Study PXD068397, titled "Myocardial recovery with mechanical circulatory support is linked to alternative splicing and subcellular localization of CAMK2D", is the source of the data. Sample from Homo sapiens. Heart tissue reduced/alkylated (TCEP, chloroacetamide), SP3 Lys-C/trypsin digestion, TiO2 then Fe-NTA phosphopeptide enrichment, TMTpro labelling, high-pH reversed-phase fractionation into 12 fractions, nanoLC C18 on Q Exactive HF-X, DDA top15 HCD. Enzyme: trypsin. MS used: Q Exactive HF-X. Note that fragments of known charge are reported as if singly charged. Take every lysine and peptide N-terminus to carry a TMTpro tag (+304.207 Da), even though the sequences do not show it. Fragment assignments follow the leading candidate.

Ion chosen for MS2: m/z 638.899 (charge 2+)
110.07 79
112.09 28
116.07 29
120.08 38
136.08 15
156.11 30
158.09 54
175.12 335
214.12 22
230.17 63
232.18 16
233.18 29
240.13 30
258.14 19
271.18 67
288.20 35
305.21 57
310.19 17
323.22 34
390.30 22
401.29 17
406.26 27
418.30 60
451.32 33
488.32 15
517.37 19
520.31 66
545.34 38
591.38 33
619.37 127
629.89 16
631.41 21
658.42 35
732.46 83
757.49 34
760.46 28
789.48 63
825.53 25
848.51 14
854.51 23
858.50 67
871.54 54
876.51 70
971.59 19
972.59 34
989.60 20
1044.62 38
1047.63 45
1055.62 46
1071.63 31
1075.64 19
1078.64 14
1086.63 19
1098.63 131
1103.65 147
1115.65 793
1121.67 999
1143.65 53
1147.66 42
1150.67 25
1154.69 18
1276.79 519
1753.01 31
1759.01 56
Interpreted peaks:
* 175.12 = y1
* 288.20 = y2
* 401.29 = y3
* 488.32 = y4
* 545.34 = y5
* 658.42 = y6
* 757.49 = y7
* 871.54 = y8
* 406.26 = b1
* 520.31 = b2
* 619.37 = b3
* 732.46 = b4
* 789.48 = b5
* 876.51 = b6
* 989.60 = b7
* 158.09 = y1-NH3
* 271.18 = y2-NH3
* 854.51 = y8-NH3
* 858.50 = b6-H2O
* 971.59 = b7-H2O
* 591.38 = a3
* 848.51 = a6
* 629.89 = precursor-H2O²⁺
* 1276.79 = precursor
* 240.13 = int LGS-H2O
* 258.14 = int LGS
* 112.09 = R-NH3 immonium
* 305.21 = cleaved tag
Match: TNVLGSILR
Probability correct: 0.99
PTMs: only the fixed ones; Monoisotopic mass: 1275.7835 Da; Share of listed intensity explained: 39%; Bonds covered: 8 of 8; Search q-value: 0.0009; Source protein: Asparaginyl-tRNA synthetase (NARS2, Q96I59); Organism: Homo sapiens